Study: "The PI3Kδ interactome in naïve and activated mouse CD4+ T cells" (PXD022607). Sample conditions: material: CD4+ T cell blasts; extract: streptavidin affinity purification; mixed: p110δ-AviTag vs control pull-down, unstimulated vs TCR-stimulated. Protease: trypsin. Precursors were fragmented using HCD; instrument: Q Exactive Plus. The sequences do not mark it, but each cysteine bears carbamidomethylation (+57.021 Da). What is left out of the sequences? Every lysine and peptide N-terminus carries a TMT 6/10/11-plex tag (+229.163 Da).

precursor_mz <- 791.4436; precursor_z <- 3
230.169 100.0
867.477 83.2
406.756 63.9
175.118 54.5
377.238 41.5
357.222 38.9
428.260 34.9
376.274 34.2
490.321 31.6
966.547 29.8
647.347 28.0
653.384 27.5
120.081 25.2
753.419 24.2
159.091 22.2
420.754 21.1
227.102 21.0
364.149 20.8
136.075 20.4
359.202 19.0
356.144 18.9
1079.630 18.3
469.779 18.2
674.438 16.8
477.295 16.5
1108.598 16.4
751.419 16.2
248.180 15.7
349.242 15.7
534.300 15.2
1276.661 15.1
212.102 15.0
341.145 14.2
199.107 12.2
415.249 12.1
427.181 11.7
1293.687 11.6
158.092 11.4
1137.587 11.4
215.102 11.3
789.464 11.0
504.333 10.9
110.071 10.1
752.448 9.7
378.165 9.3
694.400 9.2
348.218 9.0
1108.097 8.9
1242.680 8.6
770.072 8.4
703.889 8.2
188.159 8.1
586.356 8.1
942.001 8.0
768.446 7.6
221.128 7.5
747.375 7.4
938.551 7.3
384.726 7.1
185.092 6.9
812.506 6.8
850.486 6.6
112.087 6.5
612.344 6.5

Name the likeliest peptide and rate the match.
1) FIYVDVLPEEAVGPVRPSR (0.99)

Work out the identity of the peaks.
112.087 is R-NH3 immonium, 120.081 is F immonium, 136.075 is Y immonium, 158.092 is y1-NH3, 175.118 is y1, 185.092 is internal PS, 199.107 is internal PE-CO, 215.102 is internal VD, 227.102 is internal PE, 230.169 is whole tag, 349.242 is a1, 356.144 is internal PEE, 359.202 is y3, 377.238 is b1, 378.165 is internal YVD, 384.726 is y7++, 427.181 is internal PEEA, 469.779 is y9++, 490.321 is b2, 534.300 is y10++, 647.347 is y12++, 653.384 is b3, 694.400 is y6-NH3, 703.889 is y13++, 751.419 is y7-NH3, 752.448 is b4, 753.419 is y14++, 768.446 is y7, 850.486 is y8-NH3, 867.477 is b5, 938.551 is y9, 942.001 is y17++, 966.547 is b6, 1079.630 is b7, 1276.661 is y12-NH3, 1293.687 is y12

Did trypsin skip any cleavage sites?
No missed sites.

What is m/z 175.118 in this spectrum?
Identity of m/z 175.118: y1 - the last residue (R), charge 1+.

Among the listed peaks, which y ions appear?
y1, y3, y7, y9, y10, y12, y13, y14 and y17.

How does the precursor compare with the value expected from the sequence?
Computed m/z 791.4440, giving -0.5 ppm error.